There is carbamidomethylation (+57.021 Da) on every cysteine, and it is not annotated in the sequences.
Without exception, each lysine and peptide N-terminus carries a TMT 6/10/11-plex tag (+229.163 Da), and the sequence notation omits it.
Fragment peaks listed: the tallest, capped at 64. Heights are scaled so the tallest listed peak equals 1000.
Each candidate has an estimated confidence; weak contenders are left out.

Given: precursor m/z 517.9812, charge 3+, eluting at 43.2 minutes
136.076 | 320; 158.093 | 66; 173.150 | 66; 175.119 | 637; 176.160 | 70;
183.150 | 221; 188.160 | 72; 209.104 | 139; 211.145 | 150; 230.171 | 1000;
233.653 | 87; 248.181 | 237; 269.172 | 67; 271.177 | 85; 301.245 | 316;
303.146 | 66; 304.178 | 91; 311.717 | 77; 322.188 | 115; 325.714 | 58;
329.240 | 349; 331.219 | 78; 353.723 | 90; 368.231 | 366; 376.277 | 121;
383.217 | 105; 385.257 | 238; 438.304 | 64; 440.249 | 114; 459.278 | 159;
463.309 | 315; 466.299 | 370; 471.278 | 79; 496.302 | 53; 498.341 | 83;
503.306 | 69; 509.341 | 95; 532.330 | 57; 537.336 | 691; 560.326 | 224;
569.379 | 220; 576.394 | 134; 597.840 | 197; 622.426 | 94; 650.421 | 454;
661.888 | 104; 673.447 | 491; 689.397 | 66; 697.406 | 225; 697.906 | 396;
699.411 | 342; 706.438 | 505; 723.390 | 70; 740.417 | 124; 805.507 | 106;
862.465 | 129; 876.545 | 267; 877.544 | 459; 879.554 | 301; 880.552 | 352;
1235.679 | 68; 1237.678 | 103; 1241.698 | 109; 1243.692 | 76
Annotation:
136.076  Y immonium
230.171  cleaved tag
331.219  b1
376.277  y1
440.249  b5²⁺
459.278  b2
463.309  y2
532.330  a3
560.326  b3
576.394  y3
673.447  y4
723.390  b4
862.465  b5-NH3
Rank 1: TQTYRPLSK
Assignment confidence: 0.99
PTMs: only the fixed ones | Formula: C64[13C]8H120N16[15N]2O19 | Calculated mass: 1550.9186 Da | Precursor error: +2.0 ppm | Explained intensity: 25% | Backbone bonds with an ion: 8 of 8 | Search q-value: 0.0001 | Protein match: Sorbin and SH3 domain-containing protein 2 (Sorbs2, Q3UTJ2) | Protein positions: 228-236 | Neutral mass: 1550.922 Da | Order not shown by the fragments: none
Probable co-eluting peptide: VHAIPLR/2 at m/z 517.84, with y1 175.119, y3 385.257, b2 466.299, y4 498.341, b3 537.336, y5 569.379, b4 650.421, y6 706.438

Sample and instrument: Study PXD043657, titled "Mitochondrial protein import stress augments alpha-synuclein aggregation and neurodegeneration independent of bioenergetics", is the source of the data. The sample was obtained from Mus musculus. The sample: material: spinal cord, Triton X-100 insoluble fraction; extract: 0.5% Triton X-100 insoluble fraction. Protein digestion was performed with trypsin. The spectra were recorded on Orbitrap Fusion Lumos.